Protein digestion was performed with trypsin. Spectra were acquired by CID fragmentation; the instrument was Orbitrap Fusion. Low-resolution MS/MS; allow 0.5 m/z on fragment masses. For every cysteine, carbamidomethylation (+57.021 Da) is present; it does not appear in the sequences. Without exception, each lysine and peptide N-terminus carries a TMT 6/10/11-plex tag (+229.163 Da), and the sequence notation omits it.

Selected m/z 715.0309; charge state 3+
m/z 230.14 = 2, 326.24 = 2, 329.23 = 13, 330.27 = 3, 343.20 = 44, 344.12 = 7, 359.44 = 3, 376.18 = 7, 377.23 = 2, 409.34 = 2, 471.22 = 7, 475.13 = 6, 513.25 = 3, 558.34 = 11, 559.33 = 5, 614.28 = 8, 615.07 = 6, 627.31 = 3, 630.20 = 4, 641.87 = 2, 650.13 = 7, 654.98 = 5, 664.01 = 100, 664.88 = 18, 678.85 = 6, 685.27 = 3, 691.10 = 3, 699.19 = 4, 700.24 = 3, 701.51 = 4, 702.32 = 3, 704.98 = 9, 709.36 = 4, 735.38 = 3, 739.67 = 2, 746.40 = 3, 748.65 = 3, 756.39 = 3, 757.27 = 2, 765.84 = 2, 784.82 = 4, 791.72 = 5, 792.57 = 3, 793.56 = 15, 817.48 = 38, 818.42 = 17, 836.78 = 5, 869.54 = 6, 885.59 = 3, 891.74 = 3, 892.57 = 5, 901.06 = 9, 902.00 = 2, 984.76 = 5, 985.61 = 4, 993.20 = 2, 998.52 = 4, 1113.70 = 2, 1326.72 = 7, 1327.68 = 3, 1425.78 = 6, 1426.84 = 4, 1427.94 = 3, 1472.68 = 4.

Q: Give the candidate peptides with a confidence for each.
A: VPSWGLEDNVVCSQPAR (0.99)

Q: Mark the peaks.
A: 664.01 b10++, 343.20 y3, 817.48 y7, 818.42 y7 iso1, 793.56 b12++, 329.23 b1, 558.34 y5, 901.06 b14++, 1326.72 b10, 471.22 y4, 869.54 b6, 1425.78 b11, 559.33 y5 iso1, 1426.84 b11 iso1, 998.52 b7, 1327.68 b10 iso1, 756.39 b5, 1113.70 b8, 326.24 y3-NH3

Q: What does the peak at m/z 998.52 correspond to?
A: The m/z 998.52 peak is b7, meaning the first 7 residues (VPSWGLE), charge 1+.

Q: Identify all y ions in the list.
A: y3, y4, y5 and y7.